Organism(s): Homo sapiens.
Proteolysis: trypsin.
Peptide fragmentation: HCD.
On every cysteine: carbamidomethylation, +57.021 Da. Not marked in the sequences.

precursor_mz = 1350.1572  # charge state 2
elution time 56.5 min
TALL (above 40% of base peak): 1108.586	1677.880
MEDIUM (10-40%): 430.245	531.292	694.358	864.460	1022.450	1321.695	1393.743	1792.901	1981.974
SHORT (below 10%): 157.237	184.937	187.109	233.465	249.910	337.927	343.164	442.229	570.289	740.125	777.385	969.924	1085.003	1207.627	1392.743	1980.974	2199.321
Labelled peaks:
430.245 y4
531.292 y5
694.358 y6
864.460 y8
1108.586 y10
1321.695 y13
1392.743 y14
1677.880 y17
1792.901 y18
1980.974 y20
1085.003 y22++
187.109 b2
1022.450 b11
343.164 b4-H2O
442.229 b5-H2O
570.289 b7-H2O
Suggested sequence: SVSSVAGMGMDPSTAGGVPFGLYTPASR [90%]
Molecular formula: C116H183N31O39S2
Monoisotopic mass: 2698.2731 Da
Cleavages seen: 12 of 27
Protein's organism: Homo sapiens
Measured neutral mass: 2698.300 Da
Order not shown by the fragments: S1-V2, S3-A6, G7-M8, G9-M10, P12-T14, G16-V18, P19-F20, G21-L22, P25-R28